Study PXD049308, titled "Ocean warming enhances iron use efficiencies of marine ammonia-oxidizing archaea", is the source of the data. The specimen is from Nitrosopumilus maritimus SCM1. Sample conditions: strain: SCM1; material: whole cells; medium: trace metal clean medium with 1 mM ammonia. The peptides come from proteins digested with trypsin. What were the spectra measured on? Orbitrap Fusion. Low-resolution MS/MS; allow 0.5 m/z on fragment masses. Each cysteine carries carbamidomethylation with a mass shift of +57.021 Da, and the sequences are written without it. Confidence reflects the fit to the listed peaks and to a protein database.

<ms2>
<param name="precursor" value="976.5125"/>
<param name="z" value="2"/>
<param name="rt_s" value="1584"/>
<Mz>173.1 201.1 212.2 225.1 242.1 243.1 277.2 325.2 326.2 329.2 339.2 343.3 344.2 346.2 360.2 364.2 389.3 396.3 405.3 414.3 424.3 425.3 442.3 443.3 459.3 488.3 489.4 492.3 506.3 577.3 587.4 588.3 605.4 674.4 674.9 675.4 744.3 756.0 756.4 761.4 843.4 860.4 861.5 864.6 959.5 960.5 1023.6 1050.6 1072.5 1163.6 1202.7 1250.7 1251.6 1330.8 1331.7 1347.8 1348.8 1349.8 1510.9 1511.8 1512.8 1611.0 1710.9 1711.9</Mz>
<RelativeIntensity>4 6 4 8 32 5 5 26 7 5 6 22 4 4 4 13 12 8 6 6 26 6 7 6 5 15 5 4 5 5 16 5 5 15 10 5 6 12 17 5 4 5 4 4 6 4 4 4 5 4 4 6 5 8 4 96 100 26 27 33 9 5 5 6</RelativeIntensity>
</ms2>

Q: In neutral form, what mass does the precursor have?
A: It is 1951.010 Da, since (m/z − 1.00728) × 2 gives that value.

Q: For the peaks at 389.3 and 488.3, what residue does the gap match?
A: A residue mass of 99.1, that of valine (V), matches the observed gap of 99.0.

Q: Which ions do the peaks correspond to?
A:
mz,ion
1347.8,y12
242.1,b2
1510.9,y13
325.2,b3-H2O
424.3,b4-H2O
343.3,b3
587.4,y5 or b5-H2O
674.4,a6 or y12++
488.3,y4
389.3,y3
756.0,y13++
1330.8,y12-NH3
225.1,b2-NH3
442.3,b4
1250.7,y11
414.3,a4
1711.9,y15 isotope
489.4,y4 isotope
1710.9,y15
1251.6,y11 isotope
605.4,b5
761.4,a7
577.3,a5
459.3,y8-H2O++
864.6,y7
1163.6,y10
1202.7,b11
1331.7,y12-NH3 isotope

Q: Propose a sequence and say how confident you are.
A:
* LQTVYPSNNANYVVLEK, probability 99%

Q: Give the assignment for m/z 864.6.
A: What appears at m/z 864.6 is y7, namely the last 7 residues (NYVVLEK), charge 1+.

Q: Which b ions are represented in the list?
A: b2, b3, b4, b5 and b11.

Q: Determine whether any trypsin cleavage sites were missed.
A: There are none.

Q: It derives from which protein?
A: 3-dehydroquinate synthase (aroB', A9A235), residues 47 to 63.